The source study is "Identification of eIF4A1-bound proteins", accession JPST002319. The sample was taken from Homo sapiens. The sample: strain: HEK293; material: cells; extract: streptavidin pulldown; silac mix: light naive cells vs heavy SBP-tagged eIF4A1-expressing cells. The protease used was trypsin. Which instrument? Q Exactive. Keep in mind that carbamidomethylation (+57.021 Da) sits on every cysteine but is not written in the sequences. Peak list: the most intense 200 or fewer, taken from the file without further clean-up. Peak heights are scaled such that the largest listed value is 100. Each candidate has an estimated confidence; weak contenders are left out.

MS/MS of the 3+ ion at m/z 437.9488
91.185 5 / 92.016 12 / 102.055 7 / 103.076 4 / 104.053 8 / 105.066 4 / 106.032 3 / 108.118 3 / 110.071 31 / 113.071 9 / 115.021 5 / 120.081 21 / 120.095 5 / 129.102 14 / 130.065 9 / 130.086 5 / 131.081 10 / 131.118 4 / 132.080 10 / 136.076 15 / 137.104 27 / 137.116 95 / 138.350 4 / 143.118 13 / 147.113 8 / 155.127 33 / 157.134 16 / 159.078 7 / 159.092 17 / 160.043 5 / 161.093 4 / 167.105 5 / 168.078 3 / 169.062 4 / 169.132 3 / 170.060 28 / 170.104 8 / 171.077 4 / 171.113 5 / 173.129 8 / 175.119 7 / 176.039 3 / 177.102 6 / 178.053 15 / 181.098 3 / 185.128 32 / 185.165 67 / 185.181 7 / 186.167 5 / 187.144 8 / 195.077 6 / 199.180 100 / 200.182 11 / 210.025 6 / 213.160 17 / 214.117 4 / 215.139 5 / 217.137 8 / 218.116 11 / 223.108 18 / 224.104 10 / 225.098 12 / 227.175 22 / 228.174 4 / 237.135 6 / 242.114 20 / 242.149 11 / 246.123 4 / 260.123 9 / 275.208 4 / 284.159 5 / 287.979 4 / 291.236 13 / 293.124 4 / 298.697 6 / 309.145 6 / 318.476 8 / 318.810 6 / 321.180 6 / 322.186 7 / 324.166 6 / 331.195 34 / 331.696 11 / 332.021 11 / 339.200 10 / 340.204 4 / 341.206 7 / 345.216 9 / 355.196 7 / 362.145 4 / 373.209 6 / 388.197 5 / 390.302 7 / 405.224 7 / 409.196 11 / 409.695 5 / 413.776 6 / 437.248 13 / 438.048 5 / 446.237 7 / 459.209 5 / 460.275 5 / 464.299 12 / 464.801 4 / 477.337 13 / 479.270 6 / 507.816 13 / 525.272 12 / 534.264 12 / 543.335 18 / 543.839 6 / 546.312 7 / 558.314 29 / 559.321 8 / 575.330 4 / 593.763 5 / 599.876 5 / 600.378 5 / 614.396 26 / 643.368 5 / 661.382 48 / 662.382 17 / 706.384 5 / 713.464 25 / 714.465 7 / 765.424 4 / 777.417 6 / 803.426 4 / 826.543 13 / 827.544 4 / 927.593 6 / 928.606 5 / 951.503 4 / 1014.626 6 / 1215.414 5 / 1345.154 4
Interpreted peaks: [(155.127, "y1 +K[Label:13C(6)15N(2)]"), (291.236, "y2 +K[Label:13C(6)15N(2)]"), (390.302, "y3 +V"), (477.337, "y4 +S"), (614.396, "y5 +H"), (713.464, "y6 +V"), (826.543, "y7 +L"), (413.776, "y7++"), (927.593, "y8 +T"), (464.299, "y8++"), (1014.626, "y9 +S"), (507.816, "y9++"), (543.335, "y10++ +A"), (599.876, "y11++ +L"), (227.175, "b2 +LL"), (137.116, "y1-H2O"), (187.144, "y3-NH3++"), (298.697, "y5-H2O++"), (199.180, "a2"), (242.114, "int. AST-H2O"), (260.123, "int. AST"), (324.166, "int. VHS"), (373.209, "int. LAST"), (437.248, "int. LVHS"), (460.275, "int. HSVK[Label:13C(6)15N(2)]"), (110.071, "immonium H"), (200.182, "a2 isotope"), (464.801, "y8++ isotope"), (543.839, "y10++ isotope"), (600.378, "y11++ isotope"), (714.465, "y6 isotope"), (827.544, "y7 isotope")]
Putative peptide: LLASTLVHSVK[Label:13C(6)15N(2)]K[Label:13C(6)15N(2)]
Est. probability: 99%
Molecular formula: C47[13C]12H106N12[15N]4O16
Calculated mass: 1310.8257 Da
Precursor error: -0.8 ppm
Intensity explained: 36%
Protein's organism: Homo sapiens
Neutral mass: 1310.825 Da
Residues whose order the peaks leave open: none